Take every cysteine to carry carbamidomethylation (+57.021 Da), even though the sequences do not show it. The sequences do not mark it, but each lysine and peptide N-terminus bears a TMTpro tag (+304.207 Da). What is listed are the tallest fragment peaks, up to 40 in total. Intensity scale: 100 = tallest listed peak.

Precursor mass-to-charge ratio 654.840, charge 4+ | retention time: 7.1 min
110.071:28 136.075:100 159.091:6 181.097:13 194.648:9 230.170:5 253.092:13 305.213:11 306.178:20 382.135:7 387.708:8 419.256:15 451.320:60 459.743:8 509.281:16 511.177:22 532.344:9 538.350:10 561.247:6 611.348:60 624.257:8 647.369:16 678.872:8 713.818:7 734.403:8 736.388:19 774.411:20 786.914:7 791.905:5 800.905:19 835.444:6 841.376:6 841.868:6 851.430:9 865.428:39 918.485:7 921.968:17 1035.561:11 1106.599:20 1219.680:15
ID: NLDSTTVAIHDEEIYCK
ID confidence: 99%
Formula: C101[13C]14H184N24[15N]4O38S
Intensity explained: 83%
Organism: Homo sapiens
Neutral mass: 2615.331 Da
Interpreted peaks: y1 = 451.32; y2 = 611.35; y2^2 = 306.18; y3 = 774.41; y3^2 = 387.71; b1 = 419.26; b2 = 532.34; b3 = 647.37; b4 = 734.40; b5 = 835.44; b7 = 1035.56; b8 = 1106.60; b9 = 1219.68; b10^2 = 678.87; b11^2 = 736.39; b12^2 = 800.91; b13^2 = 865.43; b14^2 = 921.97; b6-H2O = 918.49; b12-H2O^2 = 791.91; internal-HD = 253.09; internal-HDE = 382.14; internal-HDEE = 511.18; Imm-H = 110.07; Imm-Y = 136.08; tag ion = 305.21

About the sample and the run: Taxon: Homo sapiens. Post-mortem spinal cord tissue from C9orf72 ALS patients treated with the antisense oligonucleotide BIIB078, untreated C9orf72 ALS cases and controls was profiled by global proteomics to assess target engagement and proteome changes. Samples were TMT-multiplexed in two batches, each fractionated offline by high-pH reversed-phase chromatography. Conditions of this sample: run type: fraction series; material: spinal cord tissue; extract: high-pH reversed-phase peptide fraction; fraction: 62. Enzyme used for proteolysis: trypsin. The fragmentation method was HCD, and the measurements were made on Orbitrap Astral.